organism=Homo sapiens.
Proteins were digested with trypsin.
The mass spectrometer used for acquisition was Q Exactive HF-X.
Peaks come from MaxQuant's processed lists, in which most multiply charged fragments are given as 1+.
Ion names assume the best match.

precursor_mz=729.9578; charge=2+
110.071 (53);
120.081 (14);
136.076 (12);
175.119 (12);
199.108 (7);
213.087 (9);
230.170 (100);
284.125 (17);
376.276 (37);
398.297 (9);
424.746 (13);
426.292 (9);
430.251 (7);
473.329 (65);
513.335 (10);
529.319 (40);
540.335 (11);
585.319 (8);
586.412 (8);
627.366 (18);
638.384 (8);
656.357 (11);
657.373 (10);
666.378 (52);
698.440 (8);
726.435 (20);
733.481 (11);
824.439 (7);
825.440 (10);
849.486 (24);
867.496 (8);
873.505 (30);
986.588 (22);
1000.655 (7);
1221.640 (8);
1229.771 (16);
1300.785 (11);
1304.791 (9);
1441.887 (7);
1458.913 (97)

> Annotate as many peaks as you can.
immonium F = 120.081 | intact tag = 230.170 | y1 = 376.276 | a2 = 398.297 | b2 = 426.292 | y2 = 473.329 | b3 = 540.335 | y3 = 586.412 | b4 = 627.366 | a5 = 698.440 | b5 = 726.435 | y4 = 733.481 | b6 = 873.505 | b7 = 986.588 | prec = 1458.913

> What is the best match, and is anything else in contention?
- (tmt)-PVNSVFLPK(tmt): 0.99

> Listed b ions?
b2, b3, b4, b5, b6 and b7.